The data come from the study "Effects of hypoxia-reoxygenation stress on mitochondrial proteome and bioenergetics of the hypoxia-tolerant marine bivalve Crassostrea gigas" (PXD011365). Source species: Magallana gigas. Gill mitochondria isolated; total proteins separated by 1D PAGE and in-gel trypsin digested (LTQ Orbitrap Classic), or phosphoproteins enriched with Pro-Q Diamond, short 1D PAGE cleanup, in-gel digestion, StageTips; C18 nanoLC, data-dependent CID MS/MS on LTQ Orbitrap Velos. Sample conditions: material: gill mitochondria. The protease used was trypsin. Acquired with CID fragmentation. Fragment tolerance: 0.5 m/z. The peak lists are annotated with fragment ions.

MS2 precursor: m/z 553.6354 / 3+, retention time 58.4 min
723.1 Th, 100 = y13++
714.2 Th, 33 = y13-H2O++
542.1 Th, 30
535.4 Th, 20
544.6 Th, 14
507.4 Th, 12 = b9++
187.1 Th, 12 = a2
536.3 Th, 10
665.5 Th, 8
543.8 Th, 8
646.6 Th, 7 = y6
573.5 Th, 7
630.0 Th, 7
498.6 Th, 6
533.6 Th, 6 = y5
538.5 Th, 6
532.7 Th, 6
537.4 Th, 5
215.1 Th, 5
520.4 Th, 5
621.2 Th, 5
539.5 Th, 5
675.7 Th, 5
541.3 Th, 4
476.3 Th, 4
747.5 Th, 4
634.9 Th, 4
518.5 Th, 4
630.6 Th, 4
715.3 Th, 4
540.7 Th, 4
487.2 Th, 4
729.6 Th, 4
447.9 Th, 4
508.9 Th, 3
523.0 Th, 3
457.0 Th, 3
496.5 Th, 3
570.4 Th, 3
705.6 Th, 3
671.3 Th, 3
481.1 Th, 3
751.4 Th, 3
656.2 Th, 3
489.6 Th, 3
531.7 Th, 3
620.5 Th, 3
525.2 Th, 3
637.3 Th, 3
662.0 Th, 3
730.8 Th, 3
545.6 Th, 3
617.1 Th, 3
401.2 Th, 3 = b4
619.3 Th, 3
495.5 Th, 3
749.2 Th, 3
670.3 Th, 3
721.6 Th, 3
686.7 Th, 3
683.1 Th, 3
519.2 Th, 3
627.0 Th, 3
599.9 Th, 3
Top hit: DVDALRNQTIMAIAK (confidence 0.99)
PTMs: none | Monoisotopic mass: 1657.8821 Da | Precursor error: +1.3 ppm | Matched intensity: 38% | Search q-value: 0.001 | Organism: Magallana gigas | Neutral mass: 1657.884 Da | Order not shown by the fragments: D1-V2, D3-A4, L5-T9, M11-K15